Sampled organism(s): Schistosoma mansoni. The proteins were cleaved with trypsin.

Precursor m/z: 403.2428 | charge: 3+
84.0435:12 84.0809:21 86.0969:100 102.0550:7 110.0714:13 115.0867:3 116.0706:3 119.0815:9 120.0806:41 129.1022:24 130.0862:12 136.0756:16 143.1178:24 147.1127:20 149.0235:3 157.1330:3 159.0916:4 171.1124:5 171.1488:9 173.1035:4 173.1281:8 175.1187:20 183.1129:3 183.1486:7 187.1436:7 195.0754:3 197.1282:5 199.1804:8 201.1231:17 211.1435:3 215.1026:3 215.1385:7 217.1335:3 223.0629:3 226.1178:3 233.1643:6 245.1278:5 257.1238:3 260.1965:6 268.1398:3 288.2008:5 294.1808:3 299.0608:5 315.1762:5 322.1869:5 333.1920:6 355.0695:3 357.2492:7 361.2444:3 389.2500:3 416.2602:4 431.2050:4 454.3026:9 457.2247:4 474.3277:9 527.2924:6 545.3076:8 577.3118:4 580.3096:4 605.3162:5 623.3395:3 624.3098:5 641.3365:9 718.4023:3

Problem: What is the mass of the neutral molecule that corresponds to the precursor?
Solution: Result 1206.707 Da; calc: (m/z − 1.00728) × 3.

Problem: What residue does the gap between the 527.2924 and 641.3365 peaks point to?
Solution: Measured gap 114.0441 versus residue mass 114.0429: a match to asparagine (N).

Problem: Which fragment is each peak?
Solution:
- y1+, 147.1127
- y2+, 260.1965
- y3+, 357.2492
- y4+, 454.3026
- b4+, 527.2924
- b5+, 641.3365
- y1-H2O+, 129.1022
- y1-NH3+, 130.0862
- b2-NH3+, 268.1398
- b5-NH3+, 624.3098
- immonium E-H2O, 84.0435
- immonium K-NH3, 84.0809
- immonium L/I, 86.0969
- immonium E, 102.0550

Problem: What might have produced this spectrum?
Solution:
* QRIENLPPIK [confident, 99%]

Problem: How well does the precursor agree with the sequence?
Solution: theoretical_mz=403.2434; error=-1.6 ppm.

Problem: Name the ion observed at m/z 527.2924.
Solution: What appears at m/z 527.2924 is b4+, namely the first 4 residues (QRIE), charge 1+.